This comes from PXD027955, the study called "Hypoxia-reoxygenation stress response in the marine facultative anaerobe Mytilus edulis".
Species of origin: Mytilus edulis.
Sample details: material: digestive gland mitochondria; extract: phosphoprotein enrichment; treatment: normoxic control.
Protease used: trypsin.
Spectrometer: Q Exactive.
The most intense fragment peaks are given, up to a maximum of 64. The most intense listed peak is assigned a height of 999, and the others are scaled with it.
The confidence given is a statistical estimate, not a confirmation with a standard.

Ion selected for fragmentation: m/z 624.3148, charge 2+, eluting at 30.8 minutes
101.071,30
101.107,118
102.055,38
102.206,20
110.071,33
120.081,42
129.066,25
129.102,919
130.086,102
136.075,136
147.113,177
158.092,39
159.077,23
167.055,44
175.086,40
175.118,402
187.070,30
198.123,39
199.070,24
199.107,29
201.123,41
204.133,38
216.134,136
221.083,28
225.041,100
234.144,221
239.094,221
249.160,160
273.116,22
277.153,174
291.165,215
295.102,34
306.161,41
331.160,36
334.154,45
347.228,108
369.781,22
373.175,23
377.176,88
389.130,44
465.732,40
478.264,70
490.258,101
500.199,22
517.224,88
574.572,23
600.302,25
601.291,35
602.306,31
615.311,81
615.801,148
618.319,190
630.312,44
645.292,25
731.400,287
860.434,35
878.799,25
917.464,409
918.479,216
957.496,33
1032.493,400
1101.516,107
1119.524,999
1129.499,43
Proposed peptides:
1. KSDGEIQISDR 99%
Elemental formula: C50H86N16O21; Calculated monoisotopic mass: 1246.6153 Da; Mass error: -0.2 ppm; Share of listed intensity explained: 54%; Backbone bonds with an ion: 9 of 10; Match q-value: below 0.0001; Protein's organism: Mytilus edulis; Measured neutral mass: 1246.615 Da; Residues whose order the peaks leave open: S9-D10
Fragment matches:
* 101.07 = immonium Q
* 101.11 = a1
* 102.06 = immonium E
* 158.09 = y1-17
* 159.08 = internal-GE-28
* 175.12 = y1
* 187.07 = internal-GE
* 198.12 = b2-18
* 199.11 = b2-17
* 201.12 = internal-IS
* 216.13 = b2
* 273.12 = y2-17
* 331.16 = b3
* 377.18 = y3
* 389.13 = internal-SDGE
* 490.26 = y4
* 500.20 = b5-17
* 517.22 = b5
* 600.30 = y5-18
* 601.29 = y5-17
* 615.31 = prec-18^2+
* 615.80 = prec-17^2+
* 618.32 = y5
* 630.31 = b6
* 731.40 = y6
* 860.43 = y7
* 917.46 = y8
* 1032.49 = y9
* 1101.52 = y10-18
* 1119.52 = y10